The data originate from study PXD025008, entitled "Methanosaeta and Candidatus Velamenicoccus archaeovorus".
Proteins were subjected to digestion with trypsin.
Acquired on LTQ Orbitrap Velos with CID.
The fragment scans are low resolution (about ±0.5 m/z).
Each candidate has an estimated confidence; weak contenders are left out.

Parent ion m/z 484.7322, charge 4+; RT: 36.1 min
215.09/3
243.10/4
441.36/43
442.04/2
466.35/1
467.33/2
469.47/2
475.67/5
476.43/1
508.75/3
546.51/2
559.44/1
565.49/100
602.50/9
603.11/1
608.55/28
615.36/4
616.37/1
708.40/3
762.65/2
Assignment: IEGISDIRDESDKDGMR (confidence 0.90)
Formula: C77H130N24O32S
Error: -0.3 ppm
Explained intensity: 46%
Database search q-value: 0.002
Neutral mass: 1934.900 Da
Explained peaks:
215.09 a2
243.10 b2
441.36 y11^3+
469.47 y8^2+
508.75 y13^3+
602.50 y16-18^3+
608.55 b11^2+ or y16^3+
615.36 b6
616.37 b6 isotope
762.65 y13^2+